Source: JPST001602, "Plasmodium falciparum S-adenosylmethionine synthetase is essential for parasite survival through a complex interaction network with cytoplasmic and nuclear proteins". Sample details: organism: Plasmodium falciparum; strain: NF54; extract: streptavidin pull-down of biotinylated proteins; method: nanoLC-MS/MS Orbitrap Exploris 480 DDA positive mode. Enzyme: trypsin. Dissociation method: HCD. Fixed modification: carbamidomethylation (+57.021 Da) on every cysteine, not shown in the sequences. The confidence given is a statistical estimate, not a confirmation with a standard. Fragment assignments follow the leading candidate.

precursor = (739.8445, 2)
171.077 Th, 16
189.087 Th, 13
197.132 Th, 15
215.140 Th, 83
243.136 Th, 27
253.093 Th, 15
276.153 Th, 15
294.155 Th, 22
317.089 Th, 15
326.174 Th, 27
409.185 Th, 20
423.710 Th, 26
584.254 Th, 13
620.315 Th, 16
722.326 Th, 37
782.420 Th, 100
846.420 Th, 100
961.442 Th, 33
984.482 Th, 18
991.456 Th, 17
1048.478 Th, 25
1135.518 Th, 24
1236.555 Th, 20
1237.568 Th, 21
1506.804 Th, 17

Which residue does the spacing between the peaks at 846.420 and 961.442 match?
The match is aspartate (D): gap 115.022, residue mass 115.027.

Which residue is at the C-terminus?
R (arginine).

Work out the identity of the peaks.
620.315 (y5) | 846.420 (y7) | 423.710 (y7^2) | 961.442 (y8) | 1048.478 (y9) | 1135.518 (y10) | 1236.555 (y11) | 243.136 (b2) | 782.420 (y7-CH4SO) | 984.482 (y9-CH4SO) | 326.174 (b3-H2O) | 215.140 (a2) | 171.077 (internal-TS-H2O) | 189.087 (internal-TS) | 1237.568 (y11 13C)

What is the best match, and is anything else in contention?
ELTSSDPEGQIM[Oxidation]R (99%)